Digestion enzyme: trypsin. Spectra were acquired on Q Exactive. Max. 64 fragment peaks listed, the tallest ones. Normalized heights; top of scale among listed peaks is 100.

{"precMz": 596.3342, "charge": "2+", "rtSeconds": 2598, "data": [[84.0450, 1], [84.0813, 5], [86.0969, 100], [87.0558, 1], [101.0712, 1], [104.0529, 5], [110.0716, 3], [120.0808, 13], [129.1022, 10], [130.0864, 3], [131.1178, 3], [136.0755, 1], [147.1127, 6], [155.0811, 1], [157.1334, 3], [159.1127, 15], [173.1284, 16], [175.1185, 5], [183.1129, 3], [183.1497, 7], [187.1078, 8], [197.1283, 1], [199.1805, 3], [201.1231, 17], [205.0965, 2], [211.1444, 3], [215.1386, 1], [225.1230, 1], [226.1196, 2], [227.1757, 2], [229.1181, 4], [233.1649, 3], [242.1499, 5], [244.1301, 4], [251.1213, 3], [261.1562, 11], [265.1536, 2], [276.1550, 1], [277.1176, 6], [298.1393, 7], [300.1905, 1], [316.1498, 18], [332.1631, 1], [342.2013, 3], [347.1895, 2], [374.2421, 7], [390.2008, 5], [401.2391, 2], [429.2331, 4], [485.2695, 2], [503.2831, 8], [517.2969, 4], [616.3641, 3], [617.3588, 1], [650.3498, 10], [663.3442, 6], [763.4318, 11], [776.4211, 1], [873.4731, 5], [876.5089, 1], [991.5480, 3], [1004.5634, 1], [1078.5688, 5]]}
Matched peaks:
| m/z | ion |
|---|---|
| 147.1127 | y1 |
| 261.1562 | y2 |
| 374.2421 | y3 |
| 503.2831 | y4 |
| 650.3498 | y5 |
| 763.4318 | y6 |
| 876.5089 | y7 |
| 991.5480 | y8 |
| 1078.5688 | y9 |
| 201.1231 | b2 |
| 316.1498 | b3 |
| 429.2331 | b4 |
| 129.1022 | y1-H2O |
| 130.0864 | y1-NH3 |
| 244.1301 | y2-NH3 |
| 485.2695 | y4-H2O |
| 183.1129 | b2-H2O |
| 298.1393 | b3-H2O |
| 173.1284 | a2 |
| 401.2391 | a4 |
| 199.1805 | internal LL-CO |
| 227.1757 | internal LL |
| 229.1181 | internal DL |
| 277.1176 | internal FE |
| 342.2013 | internal DLL |
| 390.2008 | internal LFE |
| 84.0450 | immonium E-H2O |
| 84.0813 | immonium K-NH3 |
| 86.0969 | immonium L/I |
| 87.0558 | immonium N |
| 120.0808 | immonium F |
Leading candidate: ISDLLFELNK, very strong
Chemical formula: C55H90N12O17 | Explained intensity: 74% | Bond coverage: 9 of 9 | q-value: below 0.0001 | Measured neutral mass: 1190.654 Da | Stretches of unproven order: none